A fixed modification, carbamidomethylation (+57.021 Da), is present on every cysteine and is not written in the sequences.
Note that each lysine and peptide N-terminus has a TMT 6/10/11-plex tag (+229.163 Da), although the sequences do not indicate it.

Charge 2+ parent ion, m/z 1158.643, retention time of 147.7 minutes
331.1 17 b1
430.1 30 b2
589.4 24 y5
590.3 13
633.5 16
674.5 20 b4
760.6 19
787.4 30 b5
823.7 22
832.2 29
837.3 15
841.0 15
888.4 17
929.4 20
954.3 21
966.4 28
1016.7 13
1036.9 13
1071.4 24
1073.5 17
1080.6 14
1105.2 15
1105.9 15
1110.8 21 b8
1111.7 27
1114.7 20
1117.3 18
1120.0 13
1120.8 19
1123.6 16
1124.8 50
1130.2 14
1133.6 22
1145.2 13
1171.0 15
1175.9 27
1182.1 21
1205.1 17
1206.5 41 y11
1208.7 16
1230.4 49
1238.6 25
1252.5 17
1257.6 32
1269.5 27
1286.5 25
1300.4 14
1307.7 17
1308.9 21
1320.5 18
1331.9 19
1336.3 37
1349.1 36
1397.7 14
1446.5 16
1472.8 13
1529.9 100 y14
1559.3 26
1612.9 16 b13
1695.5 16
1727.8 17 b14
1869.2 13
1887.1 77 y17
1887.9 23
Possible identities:
1) TVPFLPLLGGCIDDTILSR (confidence 90%)
PTMs: only the fixed ones; Formula: C102[13C]4H175N24[15N]O30S; Calculated monoisotopic mass: 2315.2762 Da; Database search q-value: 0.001; Protein: Large ribosomal subunit protein uL10m (MRPL10, Q7Z7H8); Observed mass: 2315.271 Da

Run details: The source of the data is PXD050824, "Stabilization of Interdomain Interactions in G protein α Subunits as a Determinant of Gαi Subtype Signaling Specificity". Taxonomy: Homo sapiens. Peptides were generated by digestion with trypsin. Acquisition details: instrument Orbitrap Fusion, fragmentation CID. Low-resolution MS/MS; allow 0.5 m/z on fragment masses.